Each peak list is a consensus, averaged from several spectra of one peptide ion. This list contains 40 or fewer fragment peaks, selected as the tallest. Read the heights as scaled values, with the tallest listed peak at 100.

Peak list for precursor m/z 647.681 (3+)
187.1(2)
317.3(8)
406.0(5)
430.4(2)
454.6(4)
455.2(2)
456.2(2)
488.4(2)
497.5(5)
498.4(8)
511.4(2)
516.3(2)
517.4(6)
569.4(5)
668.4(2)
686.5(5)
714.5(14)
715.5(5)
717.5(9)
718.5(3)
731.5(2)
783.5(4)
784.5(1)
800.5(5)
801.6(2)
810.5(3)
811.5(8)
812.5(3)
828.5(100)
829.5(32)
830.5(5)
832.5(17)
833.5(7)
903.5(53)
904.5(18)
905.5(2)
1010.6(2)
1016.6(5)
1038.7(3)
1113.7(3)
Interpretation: LRLDSENPIADAESIVAK, near certain, 99%
Modified residues: none | Formula: C83H141N23O30 | Calculated monoisotopic mass: 1940.0215 Da | Explained intensity: 86% | Cleavages seen: 10 of 17
Fragment assignments:
317.3 y3
430.4 y4
517.4 y5
717.5 y7
832.5 y8
903.5 y9
1016.6 y10
1113.7 y11
498.4 b4
714.5 b6
828.5 b7
1038.7 b9
810.5 b7-H2O
811.5 b7-NH3
686.5 a6
800.5 a7
715.5 b6 M+1
718.5 y7 M+1
812.5 b7-NH3 M+1
829.5 b7 M+1
833.5 y8 M+1
904.5 y9 M+1

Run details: Sample species: Zea mays. Fragmentation method: HCD. The fragment scans are low resolution (about ±0.5 m/z).